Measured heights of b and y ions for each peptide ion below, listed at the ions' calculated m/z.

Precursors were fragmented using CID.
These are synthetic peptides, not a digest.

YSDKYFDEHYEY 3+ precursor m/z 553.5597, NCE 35
182.0812 12 y1+
251.1026 5 b2+
311.1237 1 y2+
329.1476 1 b5++
366.1296 1 b3+
402.6818 1 b6++
428.1614 2 y6++
460.1953 5 b7++
474.1871 2 y3+
494.2245 2 b4+
501.6956 3 y7++
524.7166 1 b8++
583.2273 1 y8++
593.2460 5 b9++
611.2460 1 y4+
647.2748 2 y9++
657.2878 5 b5+
674.7776 9 b10++
704.7882 24 y10++
739.2990 100 b11++
740.2886 67 y5+
748.3043 17 y11++
804.3563 2 b6+
855.3156 5 y6+
919.3832 2 b7+
1002.3840 1 y7+
1048.4258 1 b8+
1165.4473 1 y8+
1185.4847 1 b9+

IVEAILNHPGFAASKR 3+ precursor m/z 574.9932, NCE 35
175.1190 1 y1+
213.1598 6 b2+
231.1452 1 y4++
266.6637 1 y5++
303.2139 1 y2+
340.1979 1 y6++
342.2024 2 b3+
390.2459 1 y3+
413.2395 4 b4+
417.2350 2 y8++
461.2831 1 y4+
485.7645 2 y9++
494.2847 1 b9++
526.3235 5 b5+
532.3202 2 y5+
542.7859 11 y10++
596.3297 1 b11++
599.3280 23 y11++
631.8482 1 b12++
639.4076 3 b6+
655.8701 15 y12++
667.3668 1 b13++
679.3886 1 y6+
691.3886 23 y13++
710.8828 1 b14++
736.4100 1 y7+
753.4505 1 b7+
755.9099 100 y14++
774.9303 1 b15++
805.4441 7 y15++
833.4628 1 y8+
890.5094 1 b8+
970.5217 1 y9+
1084.5647 1 y10+
1191.6521 1 b11+
1197.6487 1 y11+
1262.6892 1 b12+
1420.7583 1 b14+

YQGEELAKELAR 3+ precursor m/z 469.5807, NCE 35
175.1190 1 y1+
246.1561 1 y2+
292.1292 9 b2+
308.6925 1 y5++
344.2110 1 y6++
349.1506 1 b3+
359.2401 1 y3+
400.7531 2 y7++
460.2296 1 b8++
465.2744 1 y8++
478.1932 1 b4+
488.2827 1 y4+
524.7509 1 b9++
529.7957 1 y9++
558.3064 100 y10++
581.2930 1 b10++
607.2358 1 b5+
616.3777 1 y5+
622.3357 10 y11++
687.4148 1 y6+
720.3199 1 b6+
791.3570 1 b7+
800.4988 1 y7+
919.4520 1 b8+
929.5414 1 y8+
1048.4945 1 b9+
1161.5786 1 b10+

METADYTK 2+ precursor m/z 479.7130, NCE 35
147.1128 1 y1+
248.1605 1 y2+
261.0904 66 b2+
299.1476 1 y5++
349.6714 1 y6++
362.1380 9 b3+
411.2238 11 y3+
433.1751 2 b4+
526.2507 3 y4+
548.2021 21 b5+
597.2878 10 y5+
698.3356 100 y6+
711.2654 1 b6+
812.3131 1 b7+
827.3781 25 y7+

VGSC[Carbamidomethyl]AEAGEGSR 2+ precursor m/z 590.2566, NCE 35
175.1190 2 y1+
244.1292 4 b3+
262.1510 4 y2+
288.6404 1 y6++
319.1725 34 y3+
353.1617 1 y7++
388.6803 1 y8++
404.1598 7 b4+
448.2150 19 y4+
468.6956 25 y9++
475.1969 11 b5+
505.2365 93 y5+
512.2116 27 y10++
540.7224 19 y11++
576.2736 100 y6+
604.2396 10 b6+
675.2767 20 b7+
705.3162 100 y7+
732.2981 4 b8+
776.3533 79 y8+
861.3407 13 b9+
918.3622 3 b10+
936.3840 19 y9+
1005.3942 4 b11+
1023.4160 9 y10+
1080.4375 12 y11+

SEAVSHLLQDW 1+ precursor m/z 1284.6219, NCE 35
561.2667 1 y4+
611.2784 18 b6+
674.3508 3 y5+
724.3624 66 b7+
811.4097 22 y6+
837.4465 73 b8+
898.4418 24 y7+
965.5051 49 b9+
997.5101 11 y8+
1068.5472 9 y9+
1080.5320 100 b10+

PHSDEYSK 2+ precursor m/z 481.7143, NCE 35
147.1128 2 y1+
219.0926 1 b4++
234.1448 3 y2+
235.1190 71 b2+
322.1510 2 b3+
364.6585 1 y6++
365.1456 1 b6++
397.2082 13 y3+
433.1880 93 y7++
437.1779 15 b4+
526.2507 17 y4+
566.2205 8 b5+
641.2777 6 y5+
728.3098 100 y6+
729.2839 39 b6+
816.3159 8 b7+
865.3687 10 y7+

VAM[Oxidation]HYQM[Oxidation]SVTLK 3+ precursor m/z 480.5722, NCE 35
147.1128 1 y1+
171.1128 4 b2+
181.1259 1 y3++
228.1072 1 b4++
260.1969 1 y2+
274.1761 1 y5++
309.6389 1 b5++
318.1482 3 b3+
347.6938 2 y6++
361.2445 4 y3+
373.6682 5 b6++
411.7231 2 y7++
447.1859 7 b7++
455.2071 3 b4+
460.3130 5 y4+
490.7019 1 b8++
493.2548 4 y8++
540.2361 1 b9++
547.3450 11 y5+
561.7842 9 y9++
590.7599 2 b10++
618.2704 3 b5+
635.3019 80 y10++
647.3019 3 b11++
670.8205 100 y11++
694.3804 9 y6+
746.3290 2 b6+
822.4390 1 y7+
893.3644 1 b7+
980.3964 1 b8+
985.5023 1 y8+
1079.4648 1 b9+
1122.5612 1 y9+
1180.5126 1 b10+

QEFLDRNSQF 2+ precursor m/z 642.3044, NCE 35
258.1085 2 b2+
294.1448 2 y2+
326.1641 1 y5++
381.1768 1 y3+
395.1981 1 b6++
405.1768 2 b3+
440.2196 1 y7++
452.2196 1 b7++
495.2198 4 y4+
495.7356 4 b8++
513.7538 3 y8++
518.2609 1 b4+
559.7649 22 b9++
578.2751 1 y9++
633.2878 100 b5+
651.3209 3 y5+
766.3478 8 y6+
789.3890 1 b6+
879.4319 4 y7+
903.4319 1 b7+
990.4639 2 b8+
1026.5004 6 y8+
1118.5225 1 b9+
1155.5430 1 y9+

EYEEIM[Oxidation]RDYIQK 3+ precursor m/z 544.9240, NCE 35
275.1714 31 y2+
276.1630 5 y4++
293.1132 1 b2+
333.6765 1 y5++
388.2554 11 y3+
411.7271 38 y6++
422.1558 1 b3+
485.2448 100 y7++
541.7266 1 b8++
541.7868 1 y8++
551.1984 9 b4+
551.3188 9 y4+
606.3081 93 y9++
623.2582 6 b9++
664.2825 2 b5+
666.3457 6 y5+
670.8294 51 y10++
743.8296 1 b11++
752.3610 2 y11++
811.3179 1 b6+
822.4468 1 y6+
969.4822 1 y7+
1211.6089 1 y9+
1340.6515 1 y10+